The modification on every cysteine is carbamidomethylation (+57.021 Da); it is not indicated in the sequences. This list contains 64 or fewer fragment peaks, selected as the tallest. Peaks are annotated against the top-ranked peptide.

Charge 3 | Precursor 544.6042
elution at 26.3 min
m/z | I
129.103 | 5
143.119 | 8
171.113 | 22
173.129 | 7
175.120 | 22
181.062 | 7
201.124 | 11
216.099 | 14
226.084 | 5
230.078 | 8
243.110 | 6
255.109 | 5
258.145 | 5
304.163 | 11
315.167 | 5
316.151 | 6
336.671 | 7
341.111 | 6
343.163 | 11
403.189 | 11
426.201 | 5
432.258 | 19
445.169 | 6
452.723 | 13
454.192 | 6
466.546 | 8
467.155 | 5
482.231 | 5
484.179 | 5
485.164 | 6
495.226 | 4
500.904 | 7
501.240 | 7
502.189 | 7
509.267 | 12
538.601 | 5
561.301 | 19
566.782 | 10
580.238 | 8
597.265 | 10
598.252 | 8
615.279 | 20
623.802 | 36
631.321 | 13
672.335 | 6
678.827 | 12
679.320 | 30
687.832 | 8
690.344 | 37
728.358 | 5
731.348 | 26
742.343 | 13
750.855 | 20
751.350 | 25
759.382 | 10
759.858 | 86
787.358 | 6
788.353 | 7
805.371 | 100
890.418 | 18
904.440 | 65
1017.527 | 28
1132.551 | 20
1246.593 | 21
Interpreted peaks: 175.120 is y1 +R | 304.163 is y2 +E | 432.258 is y3 +K | 561.301 is y4 +E | 690.344 is y5 +E | 805.371 is y6 +D | 403.189 is y6²⁺ | 904.440 is y7 +V | 452.723 is y7²⁺ | 1017.527 is y8 +L | 509.267 is y8²⁺ | 1132.551 is y9 +D | 566.782 is y9²⁺ | 1246.593 is y10 +N | 623.802 is y10²⁺ | 687.832 is y11²⁺ +Q | 731.348 is y12²⁺ +S | 759.858 is y13²⁺ +G | 171.113 is b2 +IG | 258.145 is b3 +S | 615.279 is b6 +QND | 728.358 is b7 +L | 672.335 is y5-H2O | 336.671 is y5-H2O²⁺ | 787.358 is y6-H2O | 788.353 is y6-NH3 | 678.827 is y11-H2O²⁺ | 679.320 is y11-NH3²⁺ | 750.855 is y13-H2O²⁺ | 751.350 is y13-NH3²⁺ | 597.265 is b6-H2O | 598.252 is b6-NH3 | 143.119 is a2 | 538.601 is prec-H2O³⁺ | 216.099 is SQ internal | 230.078 is ND internal | 243.110 is QN internal | 343.163 is NDL internal | 445.169 is SQND internal
Proposed peptides:
1. IGSQNDLVDEEKER (firm, 99%)
Molecular formula: C66H110N20O28; Theoretical neutral mass: 1630.7798 Da; Mass error: +6.7 ppm; Bond coverage: 13 of 13; Organism: Homo sapiens; Neutral mass: 1630.791 Da

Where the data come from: Taxonomy: Homo sapiens. The technique used to fragment the peptides was HCD.